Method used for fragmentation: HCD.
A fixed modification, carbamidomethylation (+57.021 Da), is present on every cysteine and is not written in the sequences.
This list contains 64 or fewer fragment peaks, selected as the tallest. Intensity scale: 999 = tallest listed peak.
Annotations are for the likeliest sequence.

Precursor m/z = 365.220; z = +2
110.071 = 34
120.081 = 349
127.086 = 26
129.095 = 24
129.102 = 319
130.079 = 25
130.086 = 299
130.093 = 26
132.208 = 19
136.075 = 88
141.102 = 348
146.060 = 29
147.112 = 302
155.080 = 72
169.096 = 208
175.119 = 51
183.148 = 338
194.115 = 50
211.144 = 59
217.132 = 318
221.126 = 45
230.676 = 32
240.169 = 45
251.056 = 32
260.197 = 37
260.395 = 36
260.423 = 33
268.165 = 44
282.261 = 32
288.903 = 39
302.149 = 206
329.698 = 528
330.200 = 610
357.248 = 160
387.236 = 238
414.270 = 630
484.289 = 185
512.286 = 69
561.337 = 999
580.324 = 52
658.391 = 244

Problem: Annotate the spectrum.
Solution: 561.34 y5, 414.27 y4, 329.70 y6++, 120.08 F immonium, 141.10 a2, 183.15 internal-PI-CO, 129.10 y1-H2O, 147.11 y1, 130.09 y1-NH3, 658.39 y6, 169.10 b2, 302.15 internal-PFG, 357.25 y3, 155.08 internal-GP, 512.29 internal-PFGPI, 211.14 internal-PI, 268.17 internal-GPI, 260.20 y2, 127.09 internal-GP-CO

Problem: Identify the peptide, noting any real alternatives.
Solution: APFGPIK (prob. 0.90)